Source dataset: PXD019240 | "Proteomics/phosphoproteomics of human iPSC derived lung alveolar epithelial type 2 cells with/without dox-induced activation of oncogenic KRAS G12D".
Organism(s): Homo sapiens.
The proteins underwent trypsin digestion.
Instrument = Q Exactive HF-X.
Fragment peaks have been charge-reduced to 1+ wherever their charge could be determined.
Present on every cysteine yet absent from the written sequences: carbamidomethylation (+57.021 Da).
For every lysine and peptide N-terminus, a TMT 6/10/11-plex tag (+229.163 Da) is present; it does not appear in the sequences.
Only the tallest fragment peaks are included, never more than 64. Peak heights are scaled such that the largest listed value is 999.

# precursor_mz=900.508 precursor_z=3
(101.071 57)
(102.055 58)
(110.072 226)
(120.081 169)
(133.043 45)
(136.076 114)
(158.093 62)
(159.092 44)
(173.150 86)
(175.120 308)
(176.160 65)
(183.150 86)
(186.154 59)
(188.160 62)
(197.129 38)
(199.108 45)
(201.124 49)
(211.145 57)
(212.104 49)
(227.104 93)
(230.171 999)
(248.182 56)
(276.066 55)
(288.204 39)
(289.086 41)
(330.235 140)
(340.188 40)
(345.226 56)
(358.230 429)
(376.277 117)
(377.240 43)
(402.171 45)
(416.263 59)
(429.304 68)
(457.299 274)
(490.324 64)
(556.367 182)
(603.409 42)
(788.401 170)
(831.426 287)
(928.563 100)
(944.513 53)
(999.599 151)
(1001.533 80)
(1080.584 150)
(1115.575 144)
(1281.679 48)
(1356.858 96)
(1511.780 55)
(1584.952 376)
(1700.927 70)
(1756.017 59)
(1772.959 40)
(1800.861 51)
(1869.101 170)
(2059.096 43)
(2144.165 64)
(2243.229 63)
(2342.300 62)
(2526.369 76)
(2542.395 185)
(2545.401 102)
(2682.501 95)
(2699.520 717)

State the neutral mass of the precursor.
Take the m/z, subtract 1.00728, multiply what remains by 3, and you get 2698.502 Da.

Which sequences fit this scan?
{"QVVCDLGNPMKAGTQLLAGLR": 0.99}

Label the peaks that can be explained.
230.171 cleaved tag
2699.520 prec+
358.230 b1+
1584.952 y13+
175.120 y1+
831.426 b5+
457.299 b2+
556.367 b3+
1869.101 y16+
999.599 y10+
1115.575 b8+
330.235 a1+
928.563 y9+
1356.858 y11+
1001.533 b7+
1700.927 b11+
429.304 a2+
2144.165 y18+
2243.229 y19+
2342.300 y20+
158.093 y1-NH3+
1756.017 y15+
416.263 y4+
101.071 immonium Q
345.226 y3+
276.066 internal-CD
944.513 b6+
212.104 internal-NP
133.043 immonium C(cam)
377.240 y7-NH3++
288.204 y2+

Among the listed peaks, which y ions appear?
y1, y2, y3, y4, y9, y10, y11, y13, y15, y16, y18, y19 and y20.

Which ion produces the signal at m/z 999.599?
It is y10+ at m/z 999.599: the last 10 residues (AGTQLLAGLR), charge 1+.